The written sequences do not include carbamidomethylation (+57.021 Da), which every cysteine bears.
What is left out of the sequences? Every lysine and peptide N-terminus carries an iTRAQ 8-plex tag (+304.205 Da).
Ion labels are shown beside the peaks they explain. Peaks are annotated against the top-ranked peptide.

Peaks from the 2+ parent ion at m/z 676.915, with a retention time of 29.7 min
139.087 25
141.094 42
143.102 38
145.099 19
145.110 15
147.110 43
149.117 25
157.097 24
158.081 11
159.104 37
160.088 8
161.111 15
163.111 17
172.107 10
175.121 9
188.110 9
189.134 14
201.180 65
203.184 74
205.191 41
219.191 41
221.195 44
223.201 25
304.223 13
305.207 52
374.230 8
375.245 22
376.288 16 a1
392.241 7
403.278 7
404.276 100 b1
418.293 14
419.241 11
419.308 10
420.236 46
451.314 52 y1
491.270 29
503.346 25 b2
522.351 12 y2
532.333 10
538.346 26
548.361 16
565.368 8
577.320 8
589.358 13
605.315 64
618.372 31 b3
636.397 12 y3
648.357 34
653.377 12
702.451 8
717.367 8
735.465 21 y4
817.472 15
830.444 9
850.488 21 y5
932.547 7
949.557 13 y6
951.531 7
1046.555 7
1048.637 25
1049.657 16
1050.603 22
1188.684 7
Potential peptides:
1. VVN(deam)VNAK (confidence 99%)
Modifications: deamidation on N3
Monoisotopic mass: 1351.8285 Da
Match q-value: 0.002
Taxon: Sus scrofa
Observed mass: 1351.815 Da
Order not shown by the fragments: none

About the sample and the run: Sample species: Sus scrofa domesticus. Muscle lysed in SDS/urea buffer with PMSF, reduced with TCEP, alkylated with iodoacetamide, trypsin digested, iTRAQ 8-plex labelled, pooled and fractionated; nano-LC-MS/MS on an Orbitrap instrument. Sample conditions: run type: fraction series; strain: Duroc x Landrace x Large White crossbred; material: longissimus dorsi skeletal muscle; multiplexed diets: control (1.31% lysine), lysine deficiency (0.83% lysine), lysine rescue, pooled reference; fraction: 10. Protein digestion was performed with trypsin. Setup: Orbitrap Fusion, HCD.